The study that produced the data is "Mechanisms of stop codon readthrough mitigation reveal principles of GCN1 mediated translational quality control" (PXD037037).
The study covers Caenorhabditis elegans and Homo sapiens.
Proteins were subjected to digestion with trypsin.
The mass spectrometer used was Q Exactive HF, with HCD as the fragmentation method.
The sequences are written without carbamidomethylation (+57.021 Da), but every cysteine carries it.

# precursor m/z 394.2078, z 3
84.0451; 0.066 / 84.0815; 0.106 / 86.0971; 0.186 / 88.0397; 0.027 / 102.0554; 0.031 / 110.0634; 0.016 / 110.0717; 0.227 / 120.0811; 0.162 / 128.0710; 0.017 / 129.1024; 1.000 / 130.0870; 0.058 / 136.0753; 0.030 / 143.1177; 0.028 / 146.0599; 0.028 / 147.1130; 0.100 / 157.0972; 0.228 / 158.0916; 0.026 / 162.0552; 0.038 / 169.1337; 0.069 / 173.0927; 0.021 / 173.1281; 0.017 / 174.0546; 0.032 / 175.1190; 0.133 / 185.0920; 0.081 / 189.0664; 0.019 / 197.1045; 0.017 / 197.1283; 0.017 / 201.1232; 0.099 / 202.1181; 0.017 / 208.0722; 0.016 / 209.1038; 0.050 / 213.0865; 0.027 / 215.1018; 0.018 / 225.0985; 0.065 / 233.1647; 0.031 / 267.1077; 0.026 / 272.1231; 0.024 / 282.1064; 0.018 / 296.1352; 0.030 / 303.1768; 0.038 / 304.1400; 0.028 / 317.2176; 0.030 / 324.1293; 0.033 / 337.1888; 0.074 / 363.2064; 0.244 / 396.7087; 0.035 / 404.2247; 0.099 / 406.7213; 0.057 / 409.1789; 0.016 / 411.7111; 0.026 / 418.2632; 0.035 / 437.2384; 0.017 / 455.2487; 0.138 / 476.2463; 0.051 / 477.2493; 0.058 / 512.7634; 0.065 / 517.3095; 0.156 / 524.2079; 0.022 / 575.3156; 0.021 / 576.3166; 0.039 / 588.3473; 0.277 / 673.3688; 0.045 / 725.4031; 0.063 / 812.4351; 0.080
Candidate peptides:
1. GVDPSHAITGAR - 0.99
Elemental formula: C49H81N17O17; Calculated mass: 1179.5996 Da; Matched intensity: 68%; Bond coverage: 9 of 11; Stretches of unproven order: G1-V2, G10-A11
Peak identities:
- imm. L/I, 86.10
- imm. D, 88.04
- imm. H, 110.07
- a2, 129.10
- b2, 157.10
- y1-NH3, 158.09
- y1, 175.12
- int. PS, 185.09
- int. SH-CO, 197.10
- int. HA, 209.10
- int. DP, 213.09
- int. VD, 215.10
- int. SH, 225.10
- b3, 272.12
- int. SHA, 296.14
- y3, 303.18
- y7 2+, 363.21
- y4, 404.22
- y8 2+, 406.72
- y9 2+, 455.25
- y10 2+, 512.76
- y5, 517.31
- y6, 588.35
- y7, 725.40
- y8, 812.44